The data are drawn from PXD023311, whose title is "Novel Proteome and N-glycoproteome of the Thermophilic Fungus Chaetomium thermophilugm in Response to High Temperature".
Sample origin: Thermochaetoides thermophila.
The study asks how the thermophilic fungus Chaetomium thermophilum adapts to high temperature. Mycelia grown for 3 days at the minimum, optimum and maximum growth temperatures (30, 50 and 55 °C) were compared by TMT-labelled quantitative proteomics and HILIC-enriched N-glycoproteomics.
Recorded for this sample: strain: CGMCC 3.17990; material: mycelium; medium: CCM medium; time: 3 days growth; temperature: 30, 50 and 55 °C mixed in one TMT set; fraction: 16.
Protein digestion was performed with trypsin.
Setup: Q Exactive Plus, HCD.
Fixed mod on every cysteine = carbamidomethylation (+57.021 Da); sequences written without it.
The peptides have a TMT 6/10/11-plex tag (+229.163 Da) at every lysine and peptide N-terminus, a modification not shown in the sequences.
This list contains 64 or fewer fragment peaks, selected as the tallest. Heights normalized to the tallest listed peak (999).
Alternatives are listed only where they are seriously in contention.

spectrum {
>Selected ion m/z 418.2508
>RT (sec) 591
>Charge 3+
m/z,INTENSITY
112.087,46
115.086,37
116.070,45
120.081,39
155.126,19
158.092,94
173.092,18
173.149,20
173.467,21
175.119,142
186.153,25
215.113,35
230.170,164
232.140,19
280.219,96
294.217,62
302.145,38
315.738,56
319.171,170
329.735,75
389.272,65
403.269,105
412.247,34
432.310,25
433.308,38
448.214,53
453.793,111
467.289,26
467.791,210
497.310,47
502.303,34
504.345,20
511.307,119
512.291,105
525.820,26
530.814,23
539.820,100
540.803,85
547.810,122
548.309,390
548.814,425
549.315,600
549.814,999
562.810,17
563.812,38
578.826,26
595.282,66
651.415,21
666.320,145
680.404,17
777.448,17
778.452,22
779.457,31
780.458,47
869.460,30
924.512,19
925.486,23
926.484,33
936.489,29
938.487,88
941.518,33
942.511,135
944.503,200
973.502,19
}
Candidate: KAFESGR (secure, 99%)
Explained intensity: 29%
Backbone bonds with an ion: 6 of 6
What each peak is:
ion	m/z
b4^2+	467.791
y3	319.171
tag ion	230.170
y6	666.320
y1	175.119
b5^2+	511.307
b3^2+	403.269
b6^2+	539.820
y1-NH3	158.092
b2^2+	329.735
y5	595.282
b1^2+	294.217
y4	448.214
Imm-R-NH3	112.087
Imm-F	120.081
y3-NH3	302.145
y2-NH3	215.113
p-H2O^3+	412.247
b5-H2O^2+	502.303
b6-H2O^2+	530.814
y2	232.140